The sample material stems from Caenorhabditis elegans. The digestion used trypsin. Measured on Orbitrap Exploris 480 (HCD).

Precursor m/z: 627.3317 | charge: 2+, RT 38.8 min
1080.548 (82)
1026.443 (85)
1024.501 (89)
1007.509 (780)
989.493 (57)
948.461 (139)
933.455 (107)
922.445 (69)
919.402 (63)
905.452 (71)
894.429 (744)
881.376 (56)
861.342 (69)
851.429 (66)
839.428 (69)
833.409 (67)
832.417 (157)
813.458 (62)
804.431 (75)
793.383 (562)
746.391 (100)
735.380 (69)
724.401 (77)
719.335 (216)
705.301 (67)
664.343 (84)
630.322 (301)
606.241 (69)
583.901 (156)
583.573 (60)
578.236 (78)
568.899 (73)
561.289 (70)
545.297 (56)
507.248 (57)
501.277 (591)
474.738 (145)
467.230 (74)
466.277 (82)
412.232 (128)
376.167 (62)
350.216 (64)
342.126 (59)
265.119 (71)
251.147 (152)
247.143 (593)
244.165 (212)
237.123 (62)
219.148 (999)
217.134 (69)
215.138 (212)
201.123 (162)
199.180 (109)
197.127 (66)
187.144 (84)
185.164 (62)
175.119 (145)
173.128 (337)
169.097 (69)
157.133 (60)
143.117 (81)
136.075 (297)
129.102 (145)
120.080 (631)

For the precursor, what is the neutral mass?
Neutral mass: 1252.649 Da; formula: (m/z − 1.00728) × 2.

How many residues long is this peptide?
It contains 11 residues.

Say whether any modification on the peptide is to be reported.
No modification to report.

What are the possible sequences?
* FVLTYEPASAR - 99%

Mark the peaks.
immonium F = 120.080; immonium Y = 136.075; PA internal = 169.097; y1 = 175.119; LT-CO internal = 187.144; LT-H2O internal = 197.127; LT internal = 215.138; a2 = 219.148; TY-CO internal = 237.123; b2 = 247.143; TY internal = 265.119; y5 = 501.277; y6 = 630.322; y7 = 793.383; b7-H2O = 832.417; y8 = 894.429; y9-H2O = 989.493; y9 = 1007.509

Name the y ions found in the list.
y1, y5, y6, y7, y8 and y9.